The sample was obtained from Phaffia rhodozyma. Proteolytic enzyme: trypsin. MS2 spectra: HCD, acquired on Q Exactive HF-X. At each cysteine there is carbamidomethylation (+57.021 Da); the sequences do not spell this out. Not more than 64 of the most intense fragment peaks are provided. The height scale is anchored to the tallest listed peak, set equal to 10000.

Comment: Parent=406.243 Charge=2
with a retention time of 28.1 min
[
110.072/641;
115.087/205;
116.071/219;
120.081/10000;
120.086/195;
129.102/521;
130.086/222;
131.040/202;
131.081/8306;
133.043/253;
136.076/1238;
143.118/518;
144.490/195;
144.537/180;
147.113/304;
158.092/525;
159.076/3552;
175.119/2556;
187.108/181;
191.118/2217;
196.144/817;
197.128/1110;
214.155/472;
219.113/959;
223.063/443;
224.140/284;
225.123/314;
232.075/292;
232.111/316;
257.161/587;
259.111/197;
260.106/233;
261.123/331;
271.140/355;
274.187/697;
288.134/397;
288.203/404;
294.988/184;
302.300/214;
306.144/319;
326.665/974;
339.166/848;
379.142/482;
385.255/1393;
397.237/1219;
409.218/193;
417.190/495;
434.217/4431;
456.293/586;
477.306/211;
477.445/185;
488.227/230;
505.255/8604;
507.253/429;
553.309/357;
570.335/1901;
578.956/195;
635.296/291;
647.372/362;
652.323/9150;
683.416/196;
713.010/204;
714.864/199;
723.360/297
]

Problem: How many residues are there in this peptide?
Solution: 7 residues.

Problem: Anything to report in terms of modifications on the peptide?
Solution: Negative.

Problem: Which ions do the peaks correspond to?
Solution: {"y1-NH3+": 158.092, "y1+": 175.119, "a2+": 214.155, "b2-H2O+": 224.140, "b2-NH3+": 225.123, "y2+": 288.203, "b3-NH3+": 339.166, "y3+": 385.255, "p-H2O++": 397.237, "b4-H2O+": 409.218, "y4+": 456.293, "b5-NH3+": 507.253, "y5-NH3+": 553.309, "y5+": 570.335, "y6+": 683.416}

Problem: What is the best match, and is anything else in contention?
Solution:
  QLNAPLR	0.99
Probably co-isolated: SAFACVR/2 at m/z 405.70, with b2+ 159.076, y2+ 274.187, b3+ 306.144, y3+ 434.217, y4+ 505.255, y5+ 652.323, y6+ 723.360